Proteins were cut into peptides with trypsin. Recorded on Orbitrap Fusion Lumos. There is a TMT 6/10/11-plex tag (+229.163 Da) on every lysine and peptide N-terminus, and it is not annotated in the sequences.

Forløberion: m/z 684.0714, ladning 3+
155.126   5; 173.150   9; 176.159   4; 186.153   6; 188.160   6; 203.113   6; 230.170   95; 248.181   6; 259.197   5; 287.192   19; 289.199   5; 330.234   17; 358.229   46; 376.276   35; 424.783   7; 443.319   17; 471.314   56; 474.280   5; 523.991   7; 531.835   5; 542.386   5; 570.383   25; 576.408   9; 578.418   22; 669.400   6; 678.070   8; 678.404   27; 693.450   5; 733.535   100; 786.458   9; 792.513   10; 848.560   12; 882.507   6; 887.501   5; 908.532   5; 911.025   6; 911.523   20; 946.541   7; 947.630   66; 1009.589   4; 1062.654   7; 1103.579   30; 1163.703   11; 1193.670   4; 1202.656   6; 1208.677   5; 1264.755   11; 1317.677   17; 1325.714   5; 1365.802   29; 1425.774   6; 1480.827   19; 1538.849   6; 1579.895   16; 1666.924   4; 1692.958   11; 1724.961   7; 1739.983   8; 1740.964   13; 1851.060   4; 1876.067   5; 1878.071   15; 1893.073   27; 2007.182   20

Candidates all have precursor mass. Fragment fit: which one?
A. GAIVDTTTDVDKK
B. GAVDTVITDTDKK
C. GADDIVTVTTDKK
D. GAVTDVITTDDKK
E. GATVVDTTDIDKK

Option: A; peptide: GAIVDTTTDVDKK.

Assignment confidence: near certain, 99%
Assigned peaks:
230.170 whole tag
259.197 a1
287.192 b1
330.234 a2
358.229 b2
376.276 y1
424.783 y3++
443.319 a3
471.314 b3
531.835 y5++
542.386 a4
570.383 b4
678.070 p-H2O+++
678.404 p-NH3+++
733.535 y2
786.458 b6
848.560 y3
882.507 y12++
887.501 b7
947.630 y4
1062.654 y5
1103.579 b9
1163.703 y6
1202.656 b10
1264.755 y7
1317.677 b11
1365.802 y8
1480.827 y9
1579.895 y10